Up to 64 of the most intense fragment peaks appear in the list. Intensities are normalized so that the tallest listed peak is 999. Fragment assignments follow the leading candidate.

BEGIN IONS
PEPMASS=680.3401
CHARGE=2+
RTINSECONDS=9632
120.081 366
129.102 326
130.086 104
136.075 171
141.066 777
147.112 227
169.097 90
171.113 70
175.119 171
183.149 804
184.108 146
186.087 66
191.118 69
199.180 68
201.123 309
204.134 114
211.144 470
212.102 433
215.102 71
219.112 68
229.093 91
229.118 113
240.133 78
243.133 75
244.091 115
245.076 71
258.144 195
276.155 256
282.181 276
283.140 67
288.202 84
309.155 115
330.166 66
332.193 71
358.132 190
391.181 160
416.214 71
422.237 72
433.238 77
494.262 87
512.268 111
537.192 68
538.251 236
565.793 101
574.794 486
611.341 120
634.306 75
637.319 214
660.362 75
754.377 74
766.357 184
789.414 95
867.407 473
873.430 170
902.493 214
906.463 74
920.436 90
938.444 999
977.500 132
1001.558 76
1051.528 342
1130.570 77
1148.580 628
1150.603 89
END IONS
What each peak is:
* 120.081 = imm F
* 129.102 = y(1)-H2O
* 130.086 = y(1)-NH3
* 141.066 = b(1)
* 147.112 = y(1)
* 169.097 = int(AP)
* 183.149 = int(PL-CO)
* 184.108 = a(2)
* 201.123 = int(EV-CO)
* 211.144 = int(PL)
* 212.102 = b(2)
* 229.118 = int(EV)
* 245.076 = int(DE)
* 258.144 = y(2)-H2O
* 276.155 = y(2)
* 282.181 = int(APL)
* 309.155 = b(3)
* 330.166 = int(TEV)
* 391.181 = y(3)
* 422.237 = b(4)
* 512.268 = int(PLATE)
* 538.251 = y(4)
* 565.793 = y(10)-H2O^2
* 574.794 = y(10)^2
* 611.341 = int(PLATEV)
* 637.319 = y(5)
* 766.357 = y(6)
* 867.407 = y(7)
* 920.436 = y(8)-H2O
* 938.444 = y(8)
* 1051.528 = y(9)
* 1130.570 = y(10)-H2O
* 1148.580 = y(10)
Call: [Carbamyl]-PAPLATEVFDEK
ID confidence: confident, 99%
Lower-ranked matches: nothing close
Mods: carbamylation on the N-terminus | Elemental formula: C61H94N14O21 | Monoisotopic mass: 1358.6718 Da | Mass error: -4.5 ppm | Share of listed intensity explained: 76% | Protein: A-kinase anchor protein 12 (AKAP12, Q02952) | Protein positions: 396-407 | Taxon: Homo sapiens

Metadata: The sample material stems from Homo sapiens. Sample conditions: run type: fraction series; strain: HEK293; material: cells; dose: 250 µg peptide; fraction: 01. Proteins were proteolysed with trypsin. Fragmentation mode: HCD.